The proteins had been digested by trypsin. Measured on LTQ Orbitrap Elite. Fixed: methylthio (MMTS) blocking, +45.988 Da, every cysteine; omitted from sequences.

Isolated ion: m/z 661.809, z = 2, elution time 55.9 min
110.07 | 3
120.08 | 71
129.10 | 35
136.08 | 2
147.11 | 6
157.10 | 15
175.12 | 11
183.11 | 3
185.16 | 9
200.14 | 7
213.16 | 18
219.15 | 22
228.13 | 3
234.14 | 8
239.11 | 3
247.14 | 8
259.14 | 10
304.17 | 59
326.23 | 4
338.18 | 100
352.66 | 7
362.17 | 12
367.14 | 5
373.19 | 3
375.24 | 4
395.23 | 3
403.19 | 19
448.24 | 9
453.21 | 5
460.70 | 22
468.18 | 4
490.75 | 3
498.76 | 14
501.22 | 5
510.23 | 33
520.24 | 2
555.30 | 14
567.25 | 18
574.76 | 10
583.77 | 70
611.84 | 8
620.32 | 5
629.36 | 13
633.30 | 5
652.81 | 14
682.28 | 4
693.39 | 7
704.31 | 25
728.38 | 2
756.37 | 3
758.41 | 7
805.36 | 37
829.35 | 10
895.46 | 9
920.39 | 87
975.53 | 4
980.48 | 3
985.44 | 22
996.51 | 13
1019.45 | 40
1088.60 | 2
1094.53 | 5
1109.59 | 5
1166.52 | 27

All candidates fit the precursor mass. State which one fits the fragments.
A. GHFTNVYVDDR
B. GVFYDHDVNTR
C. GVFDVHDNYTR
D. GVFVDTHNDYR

The answer is D, GVFVDTHNDYR.

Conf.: 0.99
Annotated peaks: y1+ (175.12), y2+ (338.18), y3+ (453.21), y4+ (567.25), y5+ (704.31), y5++ (352.66), y6+ (805.36), y7+ (920.39), y7++ (460.70), y8+ (1019.45), y8++ (510.23), y9+ (1166.52), y9++ (583.77), y10++ (633.30), b2+ (157.10), b3+ (304.17), b7+ (756.37), b9+ (985.44), b10++ (574.76), y8-H2O++ (501.22), a2+ (129.10), a7+ (728.38), precursor-H2O++ (652.81), int. VF-CO (219.15), int. TH (239.11), int. VF (247.14), int. FVD (362.17), int. HND (367.14), int. DTHN (468.18), immonium H (110.07), immonium F (120.08), immonium Y (136.08)